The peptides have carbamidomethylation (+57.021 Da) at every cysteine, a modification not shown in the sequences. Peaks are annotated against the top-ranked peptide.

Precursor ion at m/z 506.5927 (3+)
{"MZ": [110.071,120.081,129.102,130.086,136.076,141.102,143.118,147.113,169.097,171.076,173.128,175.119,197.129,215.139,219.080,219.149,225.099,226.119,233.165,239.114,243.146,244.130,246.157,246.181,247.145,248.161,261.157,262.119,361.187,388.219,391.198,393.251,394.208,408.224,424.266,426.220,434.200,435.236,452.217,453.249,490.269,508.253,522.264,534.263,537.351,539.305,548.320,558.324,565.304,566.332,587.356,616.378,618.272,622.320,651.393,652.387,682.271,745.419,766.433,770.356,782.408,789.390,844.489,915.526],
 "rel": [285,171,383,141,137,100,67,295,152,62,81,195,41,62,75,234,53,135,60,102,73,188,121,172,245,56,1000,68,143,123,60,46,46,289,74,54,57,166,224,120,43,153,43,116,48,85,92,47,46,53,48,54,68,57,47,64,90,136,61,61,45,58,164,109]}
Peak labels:
y1: 147.113
y2: 248.161
y4: 452.217
y5: 565.304
y6: 622.320
b2: 239.114
b4: 453.249
b5: 566.332
b7: 782.408
y1-H2O: 129.102
y1-NH3: 130.086
y4-CH4SO: 388.219
y6-CH4SO: 558.324
b4-H2O: 435.236
b5-H2O: 548.320
immonium H: 110.071
Ranked matches:
- HTLTITDNGIGM[Oxidation]TK (99%)
Mods: oxidation on M12
Intensity explained: 28%
Backbone bonds with an ion: 9 of 13
Source protein: Chaperone protein HtpG (htpG, A0A857DKR0)
Protein positions: 76-89
Species: Dehalobacter restrictus
Observed mass: 1516.756 Da

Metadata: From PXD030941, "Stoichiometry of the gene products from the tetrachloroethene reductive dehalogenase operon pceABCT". The sample analysed here came from Dehalobacter restrictus. The proteins were cleaved with trypsin. These are HCD spectra acquired on Orbitrap Exploris 480.